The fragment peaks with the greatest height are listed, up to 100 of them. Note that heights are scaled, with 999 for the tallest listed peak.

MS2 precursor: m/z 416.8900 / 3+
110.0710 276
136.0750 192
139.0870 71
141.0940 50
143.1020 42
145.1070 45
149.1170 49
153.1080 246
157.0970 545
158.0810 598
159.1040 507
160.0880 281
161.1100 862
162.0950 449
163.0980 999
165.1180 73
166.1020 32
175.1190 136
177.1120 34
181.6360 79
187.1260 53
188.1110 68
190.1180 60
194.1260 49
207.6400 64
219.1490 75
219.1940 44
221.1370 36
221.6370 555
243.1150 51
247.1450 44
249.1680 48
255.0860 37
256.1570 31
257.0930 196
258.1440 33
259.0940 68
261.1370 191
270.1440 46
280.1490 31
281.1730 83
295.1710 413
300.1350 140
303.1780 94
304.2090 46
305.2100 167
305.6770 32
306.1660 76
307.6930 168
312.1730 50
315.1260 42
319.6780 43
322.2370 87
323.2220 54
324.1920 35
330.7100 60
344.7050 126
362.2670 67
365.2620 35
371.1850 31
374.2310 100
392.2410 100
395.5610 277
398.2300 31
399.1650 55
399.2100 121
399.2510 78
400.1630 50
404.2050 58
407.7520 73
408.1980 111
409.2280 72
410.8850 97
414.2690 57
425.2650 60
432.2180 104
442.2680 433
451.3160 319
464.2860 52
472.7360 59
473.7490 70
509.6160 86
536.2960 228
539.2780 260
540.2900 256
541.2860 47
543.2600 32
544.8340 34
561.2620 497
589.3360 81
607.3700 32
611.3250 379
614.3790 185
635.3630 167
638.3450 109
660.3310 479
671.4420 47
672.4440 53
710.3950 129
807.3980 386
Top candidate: [+304.2054]-HFVEEQR
Est. probability: 0.99
Modified residues: an iTRAQ 8-plex tag on the N-terminus
Molecular formula: C48[13C]7H85N16[15N]O16
Monoisotopic mass: 1247.6565 Da
Explained intensity: 27%
Bonds covered: 6 of 6
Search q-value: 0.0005
Species: Phaeodactylum tricornutum
Observed mass: 1247.648 Da
Residues whose order the peaks leave open: none
What each peak is:
  110.0710 imm H
  175.1190 y1
  221.6370 b1^2+
  295.1710 b2^2+
  303.1780 y2
  305.2100 cleaved tag
  344.7050 b3^2+
  404.2050 y6^2+
  409.2280 b4^2+
  410.8850 p-H2O^3+
  414.2690 a1
  432.2180 y3
  442.2680 b1
  473.7490 b5^2+
  543.2600 y4-H2O
  561.2620 y4
  589.3360 b2
  660.3310 y5
  807.3980 y6

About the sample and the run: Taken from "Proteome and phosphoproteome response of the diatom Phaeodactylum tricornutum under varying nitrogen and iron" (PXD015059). Sample from Phaeodactylum tricornutum. Sample conditions: material: cells. Digestion was done with trypsin. Instrument = LTQ Orbitrap Velos.